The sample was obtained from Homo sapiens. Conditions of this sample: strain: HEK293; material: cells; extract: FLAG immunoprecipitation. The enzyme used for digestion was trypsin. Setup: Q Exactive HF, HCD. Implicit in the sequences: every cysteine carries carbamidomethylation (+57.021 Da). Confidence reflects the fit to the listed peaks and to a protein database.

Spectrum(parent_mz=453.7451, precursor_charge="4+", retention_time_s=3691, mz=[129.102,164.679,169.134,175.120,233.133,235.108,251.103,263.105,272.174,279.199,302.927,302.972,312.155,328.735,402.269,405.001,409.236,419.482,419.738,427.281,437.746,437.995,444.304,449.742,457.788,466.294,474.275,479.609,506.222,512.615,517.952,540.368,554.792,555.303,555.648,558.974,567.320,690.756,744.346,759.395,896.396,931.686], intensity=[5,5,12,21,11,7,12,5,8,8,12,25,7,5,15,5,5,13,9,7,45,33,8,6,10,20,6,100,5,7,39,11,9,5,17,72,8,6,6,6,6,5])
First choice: M(+15.99)LDFRSDQFVIIRR (confidence 0.99)
Modified residues: oxidation on M1 | Monoisotopic mass: 1810.9512 Da | Share of listed intensity explained: 60% | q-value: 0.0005 | Protein's organism: Homo sapiens | Observed mass: 1810.951 Da
Labelled peaks: y1+ 175.120, a2+ 233.133, internal DF-CO 235.108, internal DF 263.105, y4++ 279.199, b3-CH4SO+ 312.155, y5++ 328.735, y6++ 402.269, y3-NH3+ 427.281, precursor-CH4SO++++ 437.746, precursor-CH4SO++++ 13C 437.995, y3+ 444.304, y7-NH3++ 457.788, y7++ 466.294, y11+++ 479.609, y12+++ 517.952, y4-NH3+ 540.368, y13+++ 555.648, y9++ 567.320